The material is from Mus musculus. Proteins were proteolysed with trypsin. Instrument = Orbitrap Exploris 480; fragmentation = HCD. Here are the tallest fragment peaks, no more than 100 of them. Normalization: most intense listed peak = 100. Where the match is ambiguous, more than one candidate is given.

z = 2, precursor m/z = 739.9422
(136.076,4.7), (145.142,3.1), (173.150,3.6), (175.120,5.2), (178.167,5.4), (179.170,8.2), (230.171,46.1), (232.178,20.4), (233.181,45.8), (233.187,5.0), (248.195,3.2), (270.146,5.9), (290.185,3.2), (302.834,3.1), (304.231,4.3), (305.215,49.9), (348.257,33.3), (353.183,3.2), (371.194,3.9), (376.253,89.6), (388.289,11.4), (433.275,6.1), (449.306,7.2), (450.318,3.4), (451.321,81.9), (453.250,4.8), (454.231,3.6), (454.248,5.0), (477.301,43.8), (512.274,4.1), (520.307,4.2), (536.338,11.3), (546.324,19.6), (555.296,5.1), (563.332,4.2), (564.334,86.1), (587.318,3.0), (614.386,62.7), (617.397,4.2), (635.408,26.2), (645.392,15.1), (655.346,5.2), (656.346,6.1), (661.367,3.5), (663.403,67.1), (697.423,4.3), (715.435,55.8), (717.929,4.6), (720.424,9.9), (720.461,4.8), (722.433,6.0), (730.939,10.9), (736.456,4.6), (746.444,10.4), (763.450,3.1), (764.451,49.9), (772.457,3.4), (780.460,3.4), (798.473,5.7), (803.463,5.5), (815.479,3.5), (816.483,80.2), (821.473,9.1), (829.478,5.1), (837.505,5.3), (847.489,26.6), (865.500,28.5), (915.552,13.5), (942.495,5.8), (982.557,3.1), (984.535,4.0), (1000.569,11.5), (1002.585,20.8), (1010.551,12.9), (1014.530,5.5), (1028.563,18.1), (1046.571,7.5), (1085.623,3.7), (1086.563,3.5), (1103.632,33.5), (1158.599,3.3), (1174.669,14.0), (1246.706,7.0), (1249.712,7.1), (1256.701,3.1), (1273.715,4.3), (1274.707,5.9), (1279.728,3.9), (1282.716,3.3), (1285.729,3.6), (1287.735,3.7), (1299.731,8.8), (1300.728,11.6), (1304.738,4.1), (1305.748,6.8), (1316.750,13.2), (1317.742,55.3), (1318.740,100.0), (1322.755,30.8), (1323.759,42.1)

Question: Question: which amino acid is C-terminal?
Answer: Lysine [K].

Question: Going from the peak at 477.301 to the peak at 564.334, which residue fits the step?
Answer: For a gap of 87.033, the match is serine (S), with residue mass 87.032.

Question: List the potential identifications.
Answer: (tmtpro)-ATSVTTYK(tmtpro)
Estimated probability: 99%
Could also be: none found

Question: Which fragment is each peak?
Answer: imm. Y (136.076), tag ion (305.215), a1 (348.257), b1 (376.253), a2 (449.306), y1 (451.321), b2 (477.301), a3 (536.338), b3-H2O (546.324), b3 (564.334), y2 (614.386), a4 (635.408), b4-H2O (645.392), b4 (663.403), y3-H2O (697.423), y3 (715.435), prec-H2O++ (730.939), a5 (736.456), b5-H2O (746.444), b5 (764.451), y4-H2O (798.473), y4 (816.483), a6 (837.505), b6-H2O (847.489), b6 (865.500), y5 (915.552), a7 (1000.569), y6 (1002.585), b7-H2O (1010.551), b7 (1028.563), y7-H2O (1085.623), y7 (1103.632)

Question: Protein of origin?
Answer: Microsomal triglyceride transfer protein large subunit (Mttp, O08601), residues 214 to 221.

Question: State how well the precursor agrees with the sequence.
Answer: Taking 739.9391 as the calculated m/z, the error equals +4.1 ppm.

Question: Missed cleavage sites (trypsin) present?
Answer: No.

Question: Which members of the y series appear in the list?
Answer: y1, y2, y3, y4, y5, y6 and y7.